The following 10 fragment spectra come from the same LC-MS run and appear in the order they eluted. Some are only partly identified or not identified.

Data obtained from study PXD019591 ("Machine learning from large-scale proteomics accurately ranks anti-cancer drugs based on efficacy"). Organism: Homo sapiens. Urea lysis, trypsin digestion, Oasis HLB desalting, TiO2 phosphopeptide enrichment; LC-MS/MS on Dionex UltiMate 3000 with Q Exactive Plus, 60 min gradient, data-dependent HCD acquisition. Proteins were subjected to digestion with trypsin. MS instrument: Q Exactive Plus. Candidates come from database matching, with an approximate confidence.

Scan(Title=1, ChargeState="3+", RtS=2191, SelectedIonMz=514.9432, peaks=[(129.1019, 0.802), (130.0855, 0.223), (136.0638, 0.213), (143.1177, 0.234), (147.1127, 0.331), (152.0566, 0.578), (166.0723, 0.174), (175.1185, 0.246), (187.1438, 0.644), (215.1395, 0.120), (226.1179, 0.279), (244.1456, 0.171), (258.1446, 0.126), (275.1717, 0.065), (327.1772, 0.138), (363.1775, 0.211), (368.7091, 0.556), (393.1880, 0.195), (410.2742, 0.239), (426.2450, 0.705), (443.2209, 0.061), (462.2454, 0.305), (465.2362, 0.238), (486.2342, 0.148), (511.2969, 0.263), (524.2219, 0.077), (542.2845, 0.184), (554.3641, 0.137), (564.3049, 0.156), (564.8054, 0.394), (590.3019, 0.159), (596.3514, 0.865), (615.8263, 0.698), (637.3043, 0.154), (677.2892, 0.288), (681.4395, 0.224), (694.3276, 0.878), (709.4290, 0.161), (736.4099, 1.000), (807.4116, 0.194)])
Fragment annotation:
736.4099: y6+
694.3276: b6+
596.3514: b6-H3PO4+
129.1019: y1-H2O+
426.2450: b4-H3PO4+
368.7091: y6++
147.1127: y1+
462.2454: int(PQHV)
226.1179: int(PQ)
511.2969: y4+
130.0855: y1-NH3+
363.1775: int(PQH)
807.4116: b7+
709.4290: b7-H3PO4+
590.3019: int(PQHVQ)
637.3043: b5+
327.1772: b3-H3PO4+
258.1446: y2-NH3+
524.2219: b4+
275.1717: y2+
Suggested sequence: RST[Phospho]VLGLPQHVQK
Chance of being right: 50%
Runners-up: RS[Phospho]TVLGLPQHVQK, probability 50%
Same sequence; the site is what is uncertain.
Protein: NHS-like protein 3 (NHSL3, Q9P206)
Location: 160-172

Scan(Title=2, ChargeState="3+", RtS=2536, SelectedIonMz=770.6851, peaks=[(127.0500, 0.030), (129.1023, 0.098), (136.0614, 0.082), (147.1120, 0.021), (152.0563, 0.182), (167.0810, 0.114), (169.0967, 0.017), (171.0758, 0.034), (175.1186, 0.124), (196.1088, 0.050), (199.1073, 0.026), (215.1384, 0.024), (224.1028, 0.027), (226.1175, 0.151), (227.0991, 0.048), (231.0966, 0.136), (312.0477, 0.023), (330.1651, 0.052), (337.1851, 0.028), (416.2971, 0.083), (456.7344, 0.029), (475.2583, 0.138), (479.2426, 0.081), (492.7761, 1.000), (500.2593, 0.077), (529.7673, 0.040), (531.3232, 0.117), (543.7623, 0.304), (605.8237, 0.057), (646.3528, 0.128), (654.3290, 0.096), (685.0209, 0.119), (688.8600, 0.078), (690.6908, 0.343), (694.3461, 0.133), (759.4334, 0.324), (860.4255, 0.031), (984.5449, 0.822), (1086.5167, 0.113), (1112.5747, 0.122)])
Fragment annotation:
492.7761: y8++
984.5449: y8+
759.4334: y6+
226.1175: int(PQ)
646.3528: y5+
175.1186: y1+
531.3232: y4+
416.2971: y3+
688.8600: y12-H3PO4++
605.8237: y10++
171.0758: b2-H3PO4+
Suggested sequence: TS[Phospho]PLKDNPS[Phospho]PEPQLDDIKR
Chance of being right: 90%
Runners-up: T[Phospho]SPLKDNPS[Phospho]PEPQLDDIKR, probability 10%
Same sequence; the site is what is uncertain.
Modifications: phosphorylation on S2 and phosphorylation on S9
Chemical formula: C92H154N26O39P2
Precursor error: -0.3 ppm
Protein: ELL-associated factor 1 (EAF1, Q96JC9)
Location: 157-175

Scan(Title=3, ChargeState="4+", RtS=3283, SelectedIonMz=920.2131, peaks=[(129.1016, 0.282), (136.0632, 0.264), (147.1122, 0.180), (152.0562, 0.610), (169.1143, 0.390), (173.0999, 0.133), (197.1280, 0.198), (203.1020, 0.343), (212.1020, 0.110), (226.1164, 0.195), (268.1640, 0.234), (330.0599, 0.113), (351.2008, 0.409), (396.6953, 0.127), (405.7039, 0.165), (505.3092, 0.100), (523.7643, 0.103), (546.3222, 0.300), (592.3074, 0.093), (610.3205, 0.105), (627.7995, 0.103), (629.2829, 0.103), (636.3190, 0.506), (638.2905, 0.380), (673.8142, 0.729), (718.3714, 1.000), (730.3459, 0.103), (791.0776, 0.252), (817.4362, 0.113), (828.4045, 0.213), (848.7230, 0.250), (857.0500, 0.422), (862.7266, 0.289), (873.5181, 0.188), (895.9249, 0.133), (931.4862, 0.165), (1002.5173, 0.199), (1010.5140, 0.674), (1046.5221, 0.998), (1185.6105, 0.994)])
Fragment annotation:
718.3714: y7+
1185.6105: y23-H3PO4++
1010.5140: y19++
636.3190: y12++
351.2008: b4-H2O+
546.3222: y5+
129.1016: y1-H2O+
268.1640: int(APV)
147.1122: y1+
931.4862: y9+
817.4362: y8+
610.3205: b7-H2O+
627.7995: y12-NH3++
Suggested sequence: TAPVASTPSSTPIPALS[Phospho]PPTKVPEPNENVGDAVQTK
Chance of being right: 50%
Runners-up: anything else, probability 50%

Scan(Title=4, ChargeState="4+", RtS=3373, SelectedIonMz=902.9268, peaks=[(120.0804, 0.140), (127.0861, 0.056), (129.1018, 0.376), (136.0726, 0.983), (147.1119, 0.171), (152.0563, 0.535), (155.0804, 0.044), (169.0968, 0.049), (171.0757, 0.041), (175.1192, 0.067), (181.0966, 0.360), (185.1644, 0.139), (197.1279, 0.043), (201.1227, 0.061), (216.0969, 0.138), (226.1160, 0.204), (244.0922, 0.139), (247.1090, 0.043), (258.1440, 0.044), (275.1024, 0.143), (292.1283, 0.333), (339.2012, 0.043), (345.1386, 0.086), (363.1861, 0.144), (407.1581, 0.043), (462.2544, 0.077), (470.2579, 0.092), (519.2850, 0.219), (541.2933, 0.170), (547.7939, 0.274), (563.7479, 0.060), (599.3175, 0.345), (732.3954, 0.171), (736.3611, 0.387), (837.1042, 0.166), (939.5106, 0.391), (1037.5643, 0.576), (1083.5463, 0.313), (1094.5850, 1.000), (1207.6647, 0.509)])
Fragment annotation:
1094.5850: y10+
1037.5643: y9+
1207.6647: y11+
129.1018: y1-H2O+
599.3175: y5+
292.1283: b2+
547.7939: y10++
519.2850: y9++
226.1160: int(PQ)
147.1119: y1+
363.1861: y3+
275.1024: b2-NH3+
244.0922: int(QD)
216.0969: int(TN)
345.1386: int(TNE)
462.2544: y4+
127.0861: int(GP-CO)
258.1440: y2-H2O+
155.0804: int(GP)
339.2012: int(PQI)
407.1581: b3+
Suggested sequence: YQDEDTPPQEHIS[Phospho]PQITNEVIGPELVHVSEK
Chance of being right: 45%
Runners-up: YQDEDT[Phospho]PPQEHISPQITNEVIGPELVHVSEK, probability 40%; YQDEDTPPQEHISPQIT[Phospho]NEVIGPELVHVSEK, probability 5%
Same sequence; the site is what is uncertain.
Protein: Disks large homolog 1 (DLG1, Q12959)
Location: 110-140

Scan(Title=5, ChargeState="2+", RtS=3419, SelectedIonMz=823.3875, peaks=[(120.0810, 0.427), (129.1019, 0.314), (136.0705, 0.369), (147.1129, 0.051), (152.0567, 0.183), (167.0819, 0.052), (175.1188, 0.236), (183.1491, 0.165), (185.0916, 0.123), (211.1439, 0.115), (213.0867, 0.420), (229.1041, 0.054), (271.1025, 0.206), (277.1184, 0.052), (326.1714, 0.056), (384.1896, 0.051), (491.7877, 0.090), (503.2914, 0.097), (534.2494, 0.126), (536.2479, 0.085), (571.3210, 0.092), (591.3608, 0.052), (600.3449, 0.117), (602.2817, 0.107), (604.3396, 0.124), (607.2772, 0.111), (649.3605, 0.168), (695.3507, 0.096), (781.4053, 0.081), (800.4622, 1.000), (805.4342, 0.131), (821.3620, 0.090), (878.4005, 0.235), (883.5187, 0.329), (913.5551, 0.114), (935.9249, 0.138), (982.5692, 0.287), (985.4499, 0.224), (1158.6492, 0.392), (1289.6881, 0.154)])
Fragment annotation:
800.4622: y8+
120.0810: imm(F)
982.5692: y10-H3PO4+
175.1188: y1+
604.3396: y6+
503.2914: y5+
491.7877: y10-H3PO4++
Suggested sequence: MGFTEVT[Phospho]PVTGASLR
Chance of being right: 90%
Runners-up: none
Modifications: phosphorylation on T7
Chemical formula: C68H113N18O25PS
Precursor error: +1.3 ppm
Protein: Double-stranded RNA-specific adenosine deaminase (ADAR, P55265)
Location: 802-816

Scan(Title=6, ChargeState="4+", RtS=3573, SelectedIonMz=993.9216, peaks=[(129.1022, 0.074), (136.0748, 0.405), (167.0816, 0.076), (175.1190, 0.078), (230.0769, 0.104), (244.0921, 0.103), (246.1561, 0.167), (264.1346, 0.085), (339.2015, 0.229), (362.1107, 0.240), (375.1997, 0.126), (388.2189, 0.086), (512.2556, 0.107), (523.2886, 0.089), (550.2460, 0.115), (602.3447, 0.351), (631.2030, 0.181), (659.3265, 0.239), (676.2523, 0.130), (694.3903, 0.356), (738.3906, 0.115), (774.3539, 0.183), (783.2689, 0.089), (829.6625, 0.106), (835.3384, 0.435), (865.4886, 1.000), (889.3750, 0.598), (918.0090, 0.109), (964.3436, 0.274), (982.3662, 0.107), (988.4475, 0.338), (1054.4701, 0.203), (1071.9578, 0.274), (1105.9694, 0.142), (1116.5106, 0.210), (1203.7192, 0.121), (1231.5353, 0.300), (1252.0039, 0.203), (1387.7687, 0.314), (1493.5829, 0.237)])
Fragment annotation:
889.3750: y7+
835.3384: y21+++
136.0748: imm(Y)
988.4475: y8+
1231.5353: y10+
1071.9578: y18++
362.1107: int(PPS[Phospho])
659.3265: y5+
1116.5106: y9+
774.3539: y6+
246.1561: y2+
375.1997: y3+
550.2460: y9-NH3++
512.2556: y4+
244.0921: int(EN)
523.2886: b6-H2O+
175.1190: y1+
Suggested sequence: AGPTLTDENGDDLGLPPS[Phospho]PGDTSYYQDQVDDFHEAR
Chance of being right: 60%
Runners-up: AGPT[Phospho]LTDENGDDLGLPPSPGDTSYYQDQVDDFHEAR, probability 15%; AGPTLT[Phospho]DENGDDLGLPPSPGDTSYYQDQVDDFHEAR, probability 10%; anything else, probability 15%
Same sequence; the site is what is uncertain.
Protein: Something about silencing protein 10 (UTP3, Q9NQZ2)
Location: 20-55

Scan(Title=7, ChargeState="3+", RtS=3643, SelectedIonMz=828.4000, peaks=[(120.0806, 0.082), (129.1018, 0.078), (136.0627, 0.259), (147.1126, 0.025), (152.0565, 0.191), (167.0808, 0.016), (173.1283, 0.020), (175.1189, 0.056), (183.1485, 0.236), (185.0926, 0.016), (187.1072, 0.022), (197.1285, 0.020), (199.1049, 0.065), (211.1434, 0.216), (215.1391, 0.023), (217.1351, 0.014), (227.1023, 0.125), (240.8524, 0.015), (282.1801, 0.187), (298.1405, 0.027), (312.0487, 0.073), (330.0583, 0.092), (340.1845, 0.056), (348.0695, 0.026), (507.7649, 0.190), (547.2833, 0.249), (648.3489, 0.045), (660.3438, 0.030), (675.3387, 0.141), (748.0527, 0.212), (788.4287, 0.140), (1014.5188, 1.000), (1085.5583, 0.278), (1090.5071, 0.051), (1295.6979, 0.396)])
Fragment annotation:
1014.5188: y9+
1295.6979: y12+
1085.5583: y10+
547.2833: y5+
183.1485: int(PI-CO)
211.1434: int(PI)
507.7649: y9++
282.1801: int(PIA)
675.3387: y6+
788.4287: y7+
227.1023: int(PE)
175.1189: y1+
340.1845: int(PEL)
1090.5071: b10-H3PO4+
648.3489: y12++
298.1405: int(APE)
187.1072: int(SV)
197.1285: int(VP)
185.0926: int(PS)
167.0808: int(PS-H2O)
Suggested sequence: SSVKT[Phospho]PES[Phospho]IVPIAPELQPSTSR
Chance of being right: 30%
Runners-up: S[Phospho]SVKT[Phospho]PESIVPIAPELQPSTSR, probability 15%; SS[Phospho]VKTPES[Phospho]IVPIAPELQPSTSR, probability 15%; S[Phospho]SVKTPES[Phospho]IVPIAPELQPSTSR, probability 10%; anything else, probability 30%
Same sequence; the site is what is uncertain.

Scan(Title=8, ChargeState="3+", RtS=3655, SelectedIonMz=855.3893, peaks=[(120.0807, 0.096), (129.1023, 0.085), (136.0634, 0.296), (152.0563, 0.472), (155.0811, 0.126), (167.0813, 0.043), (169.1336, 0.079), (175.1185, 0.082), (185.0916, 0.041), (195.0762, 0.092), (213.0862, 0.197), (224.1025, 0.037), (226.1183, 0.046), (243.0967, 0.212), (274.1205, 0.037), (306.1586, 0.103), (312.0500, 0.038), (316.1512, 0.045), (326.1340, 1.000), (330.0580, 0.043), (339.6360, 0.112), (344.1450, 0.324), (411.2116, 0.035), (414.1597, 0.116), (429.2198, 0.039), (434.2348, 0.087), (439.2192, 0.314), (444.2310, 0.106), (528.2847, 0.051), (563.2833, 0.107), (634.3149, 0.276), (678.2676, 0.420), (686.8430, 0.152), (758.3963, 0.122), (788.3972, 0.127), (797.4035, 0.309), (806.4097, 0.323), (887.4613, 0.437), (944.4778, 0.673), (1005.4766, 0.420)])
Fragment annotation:
326.1340: b3-H2O+
944.4778: y10+
887.4613: y9+
1005.4766: y23-H3PO4++
344.1450: b3+
439.2192: b4-H2O+
634.3149: y6+
243.0967: b2+
155.0811: int(PG)
414.1597: int(PGSGD)
444.2310: y9++
434.2348: y4+
175.1185: y1+
316.1512: a3+
Suggested sequence: [Acetyl]-AETLPGSGDSGPGTAS[Phospho]LGPGVAETGTR
Chance of being right: 50%
Runners-up: [Acetyl]-AETLPGSGDS[Phospho]GPGTASLGPGVAETGTR, probability 15%; [Acetyl]-AETLPGSGDSGPGT[Phospho]ASLGPGVAETGTR, probability 15%; [Acetyl]-AETLPGS[Phospho]GDSGPGTASLGPGVAETGTR, probability 5%
Same sequence; the site is what is uncertain.
Protein: Scaffold attachment factor B2 (SAFB2, Q14151)
Location: 2-28

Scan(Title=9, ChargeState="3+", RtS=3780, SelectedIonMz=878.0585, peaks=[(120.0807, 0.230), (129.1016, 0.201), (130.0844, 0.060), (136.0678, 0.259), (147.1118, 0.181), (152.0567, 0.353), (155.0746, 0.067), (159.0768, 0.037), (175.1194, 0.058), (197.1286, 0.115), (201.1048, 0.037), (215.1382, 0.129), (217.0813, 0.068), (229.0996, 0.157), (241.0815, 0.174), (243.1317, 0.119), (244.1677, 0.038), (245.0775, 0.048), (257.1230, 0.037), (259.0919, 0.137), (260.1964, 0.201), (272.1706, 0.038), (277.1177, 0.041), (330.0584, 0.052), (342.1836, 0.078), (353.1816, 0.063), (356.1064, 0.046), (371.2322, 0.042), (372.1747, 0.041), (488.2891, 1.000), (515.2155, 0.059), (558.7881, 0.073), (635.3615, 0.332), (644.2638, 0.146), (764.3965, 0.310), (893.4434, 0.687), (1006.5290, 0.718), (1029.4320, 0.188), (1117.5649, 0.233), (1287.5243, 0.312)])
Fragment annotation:
488.2891: y4+
1006.5290: y8+
893.4434: y7+
635.3615: y5+
1287.5243: b11-H3PO4+
764.3965: y6+
1117.5649: y9-NH3+
120.0807: imm(F)
260.1964: y2+
129.1016: y1-H2O+
1029.4320: b9-H3PO4+
147.1118: y1+
241.0815: int(EE-H2O)
229.0996: int(PM)
644.2638: b11-H3PO4++
259.0919: int(EE)
215.1382: int(EL-CO)
243.1317: int(EL)
342.1836: int(PML)
558.7881: y9-H2O++
217.0813: int(ES)
130.0844: y1-NH3+
515.2155: b9-H3PO4++
245.0775: int(ED)
371.2322: b3+
277.1177: int(EF)
372.1747: int(EEL)
201.1048: int(PM-CO)
Suggested sequence: KELS[Phospho]EESEDEELQLEEFPMLK
Chance of being right: 50%
Runners-up: KELSEES[Phospho]EDEELQLEEFPMLK, probability 45%
Same sequence; the site is what is uncertain.
Protein: DnaJ homolog subfamily C member 2 (DNAJC2, Q99543)
Location: 57-77

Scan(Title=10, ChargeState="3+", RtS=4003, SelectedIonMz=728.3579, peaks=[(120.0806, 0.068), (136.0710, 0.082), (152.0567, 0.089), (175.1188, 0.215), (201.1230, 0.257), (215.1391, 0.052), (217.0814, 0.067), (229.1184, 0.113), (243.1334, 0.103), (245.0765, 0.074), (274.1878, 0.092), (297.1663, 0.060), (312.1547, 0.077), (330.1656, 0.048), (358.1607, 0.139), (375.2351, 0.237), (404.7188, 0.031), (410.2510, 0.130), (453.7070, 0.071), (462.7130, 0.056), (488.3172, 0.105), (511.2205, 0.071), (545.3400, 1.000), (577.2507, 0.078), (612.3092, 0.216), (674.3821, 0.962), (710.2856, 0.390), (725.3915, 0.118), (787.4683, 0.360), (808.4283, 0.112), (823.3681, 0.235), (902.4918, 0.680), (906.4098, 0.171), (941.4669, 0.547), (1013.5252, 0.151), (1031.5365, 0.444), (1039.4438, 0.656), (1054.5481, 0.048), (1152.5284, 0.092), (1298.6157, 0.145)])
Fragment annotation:
545.3400: y5+
674.3821: y6+
902.4918: y8+
1039.4438: b9+
941.4669: b9-H3PO4+
1031.5365: y9+
710.2856: b6+
787.4683: y7+
201.1230: int(LS)
375.2351: y3+
823.3681: b7+
612.3092: b6-H3PO4+
175.1188: y1+
906.4098: b8-H2O+
1013.5252: y9-H2O+
1298.6157: b12-H3PO4+
358.1607: int(DLE)
410.2510: b4-H3PO4+
725.3915: b7-H3PO4+
229.1184: int(DL)
488.3172: y4+
243.1334: int(LE)
1152.5284: b10+
274.1878: y2+
577.2507: b5-H2O+
312.1547: int(DLT-H2O)
245.0765: int(ED)
453.7070: b8-H2O++
511.2205: b9-H2O++
217.0814: int(TD)
297.1663: b3-H3PO4+
462.7130: b8++
215.1391: int(LT)
1054.5481: b10-H3PO4+
330.1656: int(DLT)
Suggested sequence: RAS[Phospho]LSDLTDLEDIEGLTVR
Chance of being right: 95%
Runners-up: none
Modifications: phosphorylation on S3
Chemical formula: C88H152N25O37P
Precursor error: +0.0 ppm
Protein: E3 ubiquitin-protein ligase rififylin (RFFL, Q8WZ73)
Location: 238-256